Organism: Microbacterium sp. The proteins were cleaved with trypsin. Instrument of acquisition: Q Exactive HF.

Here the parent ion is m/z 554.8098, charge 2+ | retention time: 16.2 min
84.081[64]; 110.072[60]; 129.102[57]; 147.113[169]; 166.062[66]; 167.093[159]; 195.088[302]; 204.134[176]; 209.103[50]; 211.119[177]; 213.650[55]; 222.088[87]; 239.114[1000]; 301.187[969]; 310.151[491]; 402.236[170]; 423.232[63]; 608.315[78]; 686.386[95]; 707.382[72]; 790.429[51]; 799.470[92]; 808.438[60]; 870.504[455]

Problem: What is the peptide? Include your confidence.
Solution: THAIGQVTPGK - secure

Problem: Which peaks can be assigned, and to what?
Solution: immonium K-NH3 = 84.08, immonium H = 110.07, y1-H2O = 129.10, y1 = 147.11, y2 = 204.13, int(HA) = 209.10, a2 = 211.12, b2 = 239.11, y3 = 301.19, b3 = 310.15, y4 = 402.24, b4 = 423.23, b6 = 608.32, y7 = 686.39, b7 = 707.38, b8-H2O = 790.43, y8 = 799.47, b8 = 808.44, y9 = 870.50

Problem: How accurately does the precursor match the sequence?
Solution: m/z calculated: 554.8091. Resulting error: +1.3 ppm.

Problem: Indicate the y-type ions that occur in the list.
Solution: y1, y2, y3, y4, y7, y8 and y9.

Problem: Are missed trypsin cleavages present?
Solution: No.